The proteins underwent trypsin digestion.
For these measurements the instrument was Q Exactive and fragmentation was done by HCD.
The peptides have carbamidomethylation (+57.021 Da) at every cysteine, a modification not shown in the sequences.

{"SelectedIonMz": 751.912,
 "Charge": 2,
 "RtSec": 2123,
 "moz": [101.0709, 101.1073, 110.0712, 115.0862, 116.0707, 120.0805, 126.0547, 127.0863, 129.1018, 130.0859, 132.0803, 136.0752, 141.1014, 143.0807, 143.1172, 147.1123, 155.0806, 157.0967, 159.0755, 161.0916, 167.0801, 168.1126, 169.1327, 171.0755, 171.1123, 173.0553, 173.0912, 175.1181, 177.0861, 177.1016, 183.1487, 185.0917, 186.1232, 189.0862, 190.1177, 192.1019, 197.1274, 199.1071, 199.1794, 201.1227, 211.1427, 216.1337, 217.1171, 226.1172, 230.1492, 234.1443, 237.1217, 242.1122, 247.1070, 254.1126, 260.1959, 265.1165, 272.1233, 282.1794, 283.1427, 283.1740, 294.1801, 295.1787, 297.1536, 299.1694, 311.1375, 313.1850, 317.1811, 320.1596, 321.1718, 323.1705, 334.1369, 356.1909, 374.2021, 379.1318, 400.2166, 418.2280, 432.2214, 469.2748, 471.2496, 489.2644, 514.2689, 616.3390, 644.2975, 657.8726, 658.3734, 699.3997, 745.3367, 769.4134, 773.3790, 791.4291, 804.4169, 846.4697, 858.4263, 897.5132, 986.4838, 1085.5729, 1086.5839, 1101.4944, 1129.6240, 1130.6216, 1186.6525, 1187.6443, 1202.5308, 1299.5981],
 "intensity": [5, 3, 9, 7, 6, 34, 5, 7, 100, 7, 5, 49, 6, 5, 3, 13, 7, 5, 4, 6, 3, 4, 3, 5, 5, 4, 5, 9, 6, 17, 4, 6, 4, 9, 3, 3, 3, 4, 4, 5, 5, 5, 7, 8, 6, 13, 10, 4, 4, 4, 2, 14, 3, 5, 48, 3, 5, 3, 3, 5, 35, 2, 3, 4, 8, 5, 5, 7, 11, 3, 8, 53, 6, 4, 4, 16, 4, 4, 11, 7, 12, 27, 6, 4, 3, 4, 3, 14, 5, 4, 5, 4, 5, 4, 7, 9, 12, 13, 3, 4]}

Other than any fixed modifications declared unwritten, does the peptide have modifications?
No.

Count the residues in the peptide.
Residues: 15.

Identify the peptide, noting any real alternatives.
STKGPSVFPLAPSSK - near certain

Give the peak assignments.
{"147.1123": "y1", "234.1443": "y2", "321.1718": "y3", "418.2280": "y4", "489.2644": "y5", "699.3997": "y7", "846.4697": "y8", "1129.6240": "y11", "1186.6525": "y12", "657.8726": "y13++", "189.0862": "b2", "317.1811": "b3", "374.2021": "b4", "471.2496": "b5", "804.4169": "b8", "129.1018": "y1-H2O", "130.0859": "y1-NH3", "216.1337": "y2-H2O", "217.1171": "y2-NH3", "400.2166": "y4-H2O", "171.0755": "b2-H2O", "299.1694": "b3-H2O", "356.1909": "b4-H2O", "161.0916": "a2", "242.1122": "int. GPS", "254.1126": "int. PSS-H2O", "272.1233": "int. PSS", "282.1794": "int. PLA", "283.1740": "int. KGP", "101.1073": "imm K", "120.0805": "imm F", "1130.6216": "y11 iso1"}

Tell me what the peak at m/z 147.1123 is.
m/z 147.1123 is labelled y1, which refers to the last residue (K), charge 1+.

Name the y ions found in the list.
y1, y2, y3, y4, y5, y7, y8, y11, y12 and y13.

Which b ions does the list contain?
b2, b3, b4, b5 and b8.

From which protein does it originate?
Immunoglobulin gamma-1 heavy chain (P0DOX5, Homo sapiens), residues 121 to 135; the same sequence is also encoded elsewhere (other genes: 1).